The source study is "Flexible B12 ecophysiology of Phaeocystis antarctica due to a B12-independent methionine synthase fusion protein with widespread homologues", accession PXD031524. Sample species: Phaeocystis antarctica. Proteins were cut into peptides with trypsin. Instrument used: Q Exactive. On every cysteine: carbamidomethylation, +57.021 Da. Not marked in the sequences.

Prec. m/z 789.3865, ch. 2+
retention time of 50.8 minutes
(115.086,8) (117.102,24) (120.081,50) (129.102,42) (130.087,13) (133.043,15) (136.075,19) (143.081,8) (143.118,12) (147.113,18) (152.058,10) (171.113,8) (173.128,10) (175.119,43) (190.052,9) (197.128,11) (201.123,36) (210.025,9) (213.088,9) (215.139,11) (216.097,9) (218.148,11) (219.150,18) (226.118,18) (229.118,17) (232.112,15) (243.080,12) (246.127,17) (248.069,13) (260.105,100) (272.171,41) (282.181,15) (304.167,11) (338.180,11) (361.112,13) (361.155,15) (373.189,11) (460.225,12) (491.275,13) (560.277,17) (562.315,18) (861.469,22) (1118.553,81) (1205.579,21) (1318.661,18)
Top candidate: VCLSPCEAVASSAVK, probability 0.99
Chemical formula: C65H112N18O23S2
Calculated monoisotopic mass: 1576.7589 Da
Error: -0.3 ppm
Share of listed intensity explained: 45%
Cleavages seen: 7 of 14
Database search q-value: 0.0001
Neutral mass: 1576.758 Da
Order not shown by the fragments: V1-C2, P5-C6, E7-V9, S11-V14
Annotated peaks: y1 147.113 | y5 491.275 | y6 562.315 | y9 861.469 | y11 1118.553 | y12 1205.579 | y13 1318.661 | b2 260.105 | b3 373.189 | b4 460.225 | y1-H2O 129.102 | y1-NH3 130.087 | a2 232.112 | int CLS 361.155 | imm(C(cam)) 133.043